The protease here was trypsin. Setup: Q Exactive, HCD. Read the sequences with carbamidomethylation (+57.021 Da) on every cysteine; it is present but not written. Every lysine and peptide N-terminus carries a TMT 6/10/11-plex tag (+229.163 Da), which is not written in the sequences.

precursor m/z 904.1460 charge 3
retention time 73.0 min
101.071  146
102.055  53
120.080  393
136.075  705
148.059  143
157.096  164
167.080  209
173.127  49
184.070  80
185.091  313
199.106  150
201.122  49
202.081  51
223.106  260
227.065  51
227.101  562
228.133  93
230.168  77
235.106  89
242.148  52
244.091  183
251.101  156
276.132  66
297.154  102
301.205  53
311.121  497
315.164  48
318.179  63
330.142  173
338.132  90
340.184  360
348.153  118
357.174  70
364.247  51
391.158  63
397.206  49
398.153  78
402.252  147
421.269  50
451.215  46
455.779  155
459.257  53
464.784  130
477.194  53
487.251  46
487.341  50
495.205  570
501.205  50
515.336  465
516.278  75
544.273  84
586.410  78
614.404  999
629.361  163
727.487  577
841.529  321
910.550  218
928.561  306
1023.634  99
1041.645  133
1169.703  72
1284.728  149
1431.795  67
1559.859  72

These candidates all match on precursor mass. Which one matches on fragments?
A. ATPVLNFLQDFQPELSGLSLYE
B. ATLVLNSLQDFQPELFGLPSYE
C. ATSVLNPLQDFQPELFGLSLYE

B: ATLVLNSLQDFQPELFGLPSYE.

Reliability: 99%
Peak annotations:
- 148.059: y1 +E
- 311.121: y2 +Y
- 398.153: y3 +S
- 495.205: y4 +P
- 301.205: b1 +A
- 402.252: b2 +T
- 515.336: b3 +L
- 614.404: b4 +V
- 727.487: b5 +L
- 841.529: b6 +N
- 928.561: b7 +S
- 1041.645: b8 +L
- 1169.703: b9 +Q
- 1284.728: b10 +D
- 1431.795: b11 +F
- 1559.859: b12 +Q
- 477.194: y4-H2O
- 910.550: b7-H2O
- 1023.634: b8-H2O
- 487.341: a3
- 586.410: a4
- 157.096: internal PS-CO
- 167.080: internal PS-H2O
- 173.127: internal SL-CO
- 184.070: internal NS-H2O
- 185.091: internal PS
- 199.106: internal PE-CO
- 201.122: internal SL
- 202.081: internal NS
- 223.106: internal SY-CO
- 227.101: internal PE
- 228.133: internal LN
- 242.148: internal LQ
- 244.091: internal QD
- 251.101: internal SY
- 276.132: internal FQ
- 297.154: internal LNS-H2O
- 315.164: internal LNS
- 318.179: internal LFG
- 330.142: internal PSY-H2O
- 340.184: internal PEL
- 348.153: internal PSY
- 357.174: internal LQD
- 391.158: internal QDF
- 487.251: internal PELF
- 544.273: internal PELFG
- 101.071: imm(Q)
- 102.055: imm(E)
- 120.080: imm(F)
- 136.075: imm(Y)
- 230.168: tag ion